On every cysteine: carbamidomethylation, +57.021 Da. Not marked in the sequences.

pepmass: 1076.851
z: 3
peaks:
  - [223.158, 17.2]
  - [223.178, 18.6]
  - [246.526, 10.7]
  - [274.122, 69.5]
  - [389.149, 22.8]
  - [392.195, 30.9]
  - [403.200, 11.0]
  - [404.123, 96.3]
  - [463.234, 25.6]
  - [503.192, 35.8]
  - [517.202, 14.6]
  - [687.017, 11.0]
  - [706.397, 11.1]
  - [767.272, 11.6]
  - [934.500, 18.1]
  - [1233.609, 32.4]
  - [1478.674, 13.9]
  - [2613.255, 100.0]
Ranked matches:
- ICDQVFALDDDIRYAGVIDDMGALVAGGMK (0.90)
Mods: only the fixed ones
Explained intensity: 81%
Backbone bonds with an ion: 8 of 29
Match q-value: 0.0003
Source protein: Roadblock/LAMTOR2 domain-containing protein (NVIE_023410, A0A060HN49)
Protein's organism: Nitrososphaera viennensis
Peaks accounted for: 274.122 (b2), 389.149 (b3), 392.195 (y4), 404.123 (internal-CDQ), 463.234 (y5), 503.192 (internal-CDQV), 517.202 (b4), 934.500 (y10), 1233.609 (y24 2+), 2613.255 (y25)

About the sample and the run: The biological material was derived from Nitrososphaera viennensis EN76. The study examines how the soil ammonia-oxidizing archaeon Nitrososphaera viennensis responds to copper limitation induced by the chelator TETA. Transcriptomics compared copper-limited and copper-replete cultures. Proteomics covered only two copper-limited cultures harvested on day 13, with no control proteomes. The sample: strain: EN76; material: cells; treatment: copper limitation (TETA chelator); time: 13 days; extract: TRIzol protein extract. The sample was digested using trypsin. The instrument was Q Exactive Plus. Note that fragments of known charge are reported as if singly charged.